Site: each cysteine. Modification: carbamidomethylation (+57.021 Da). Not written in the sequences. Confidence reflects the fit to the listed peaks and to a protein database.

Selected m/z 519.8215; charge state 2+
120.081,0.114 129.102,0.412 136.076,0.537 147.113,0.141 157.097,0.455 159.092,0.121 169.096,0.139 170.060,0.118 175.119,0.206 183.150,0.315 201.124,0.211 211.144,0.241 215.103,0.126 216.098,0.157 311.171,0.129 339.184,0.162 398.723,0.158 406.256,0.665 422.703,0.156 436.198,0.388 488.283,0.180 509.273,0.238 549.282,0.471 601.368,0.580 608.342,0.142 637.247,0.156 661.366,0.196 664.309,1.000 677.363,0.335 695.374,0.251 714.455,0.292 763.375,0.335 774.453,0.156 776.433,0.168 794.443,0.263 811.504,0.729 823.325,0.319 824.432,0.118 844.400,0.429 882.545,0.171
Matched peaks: y_1 at 175.119 | y_4 at 488.283 | y_5 at 601.368 | y_6 at 714.455 | y_7 at 811.504 | y_7^2+ at 406.256 | y_8 at 882.545 | b_2 at 157.097 | a_2 at 129.102
ID: GVAPIIDVVR
ID confidence: 99%
Other candidates: n/a
Mods: none
Formula: C47H83N13O13
Backbone bonds with an ion: 6 of 9
Neutral mass: 1037.628 Da
Order not fixed by the main ion series: G1-V2, D7-V9

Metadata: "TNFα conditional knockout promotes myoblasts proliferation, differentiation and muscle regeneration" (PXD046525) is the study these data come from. Species sampled: Mus musculus. Sample details: material: primary myoblasts; genotype: floxed control (Tnf flox); time: 2 days differentiation; extract: cytoplasmic protein fraction. The protein sample was treated with trypsin for digestion. Data were collected with HCD fragmentation on Orbitrap Exploris 480.